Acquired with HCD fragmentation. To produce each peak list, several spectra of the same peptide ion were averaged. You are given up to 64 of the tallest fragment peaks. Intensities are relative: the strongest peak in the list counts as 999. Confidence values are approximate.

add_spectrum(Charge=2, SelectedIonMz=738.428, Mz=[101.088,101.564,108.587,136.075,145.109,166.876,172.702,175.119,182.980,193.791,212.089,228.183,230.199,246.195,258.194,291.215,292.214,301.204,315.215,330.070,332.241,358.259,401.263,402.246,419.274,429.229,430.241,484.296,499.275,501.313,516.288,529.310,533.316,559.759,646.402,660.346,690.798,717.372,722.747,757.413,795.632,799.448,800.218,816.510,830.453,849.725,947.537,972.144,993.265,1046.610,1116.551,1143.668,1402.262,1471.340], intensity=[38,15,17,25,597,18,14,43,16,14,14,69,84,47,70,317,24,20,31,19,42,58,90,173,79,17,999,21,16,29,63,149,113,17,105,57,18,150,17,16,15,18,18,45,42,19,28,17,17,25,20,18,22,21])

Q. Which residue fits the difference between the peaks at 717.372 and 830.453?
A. Between the peaks lies a gap of 113.081, matching leucine or isoleucine (L/I), for which the residue mass is 113.084.

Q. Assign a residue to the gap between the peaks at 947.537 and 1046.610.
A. Gap 99.073: valine (V), residue mass 99.068.

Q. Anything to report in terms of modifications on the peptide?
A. Yep: an iTRAQ 4-plex tag on the N-terminus and an iTRAQ 4-plex tag on K11.

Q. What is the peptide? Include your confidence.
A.
* [+144.1021]-LGDVMGILNQK[+144.1021]	very strong, 99%

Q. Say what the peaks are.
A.
y1 291.215
y2 419.274
y3 533.316
y4 646.402
y6 816.510
y7 947.537
y8 1046.610
b1 258.194
b2 315.215
b3 430.241
b4 529.310
b5 660.346
b6 717.372
b7 830.453
y2-H2O 401.263
y3-NH3 516.288
a1 230.199
a3 402.246
a4 501.313
intact tag 145.109
y1 isotope 292.214

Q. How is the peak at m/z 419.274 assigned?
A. Peak m/z 419.274 -> y2: the last 2 residues (QK), charge 1+.